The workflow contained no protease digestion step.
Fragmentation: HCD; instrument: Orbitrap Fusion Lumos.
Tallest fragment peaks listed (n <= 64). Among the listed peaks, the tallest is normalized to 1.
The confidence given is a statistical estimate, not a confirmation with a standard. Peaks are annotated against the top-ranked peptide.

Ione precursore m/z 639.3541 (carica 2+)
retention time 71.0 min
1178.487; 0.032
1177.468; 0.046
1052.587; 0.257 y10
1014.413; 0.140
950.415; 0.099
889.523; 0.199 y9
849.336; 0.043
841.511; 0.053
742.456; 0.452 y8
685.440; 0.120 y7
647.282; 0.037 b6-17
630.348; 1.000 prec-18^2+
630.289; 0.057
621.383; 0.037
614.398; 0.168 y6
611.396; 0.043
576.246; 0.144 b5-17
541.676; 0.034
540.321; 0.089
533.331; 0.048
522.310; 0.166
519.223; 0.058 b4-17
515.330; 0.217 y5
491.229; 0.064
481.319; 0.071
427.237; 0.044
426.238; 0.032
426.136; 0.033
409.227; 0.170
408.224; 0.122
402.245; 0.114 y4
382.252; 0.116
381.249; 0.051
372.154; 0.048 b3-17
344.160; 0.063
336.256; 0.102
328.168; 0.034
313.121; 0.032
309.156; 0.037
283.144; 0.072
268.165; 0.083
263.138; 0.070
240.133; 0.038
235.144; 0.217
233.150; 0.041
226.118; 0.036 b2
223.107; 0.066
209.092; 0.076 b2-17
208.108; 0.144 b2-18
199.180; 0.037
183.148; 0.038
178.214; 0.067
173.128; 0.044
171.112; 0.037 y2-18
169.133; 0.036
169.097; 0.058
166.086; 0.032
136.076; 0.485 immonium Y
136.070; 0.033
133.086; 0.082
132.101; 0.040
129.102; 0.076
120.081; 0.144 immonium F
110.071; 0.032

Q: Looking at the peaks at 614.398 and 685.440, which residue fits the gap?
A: Observed difference: 71.042. Matching residue: alanine (A). Residue mass: 71.037.

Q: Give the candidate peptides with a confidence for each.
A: QPYFGAVIGRVA (0.99)

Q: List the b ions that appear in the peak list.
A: b2.

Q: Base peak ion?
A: The m/z 630.348 peak is prec-18^2+, meaning the whole peptide after loss of water.

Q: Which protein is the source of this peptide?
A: Galactose mutarotase (GALM, Q96C23), residues 69 to 80.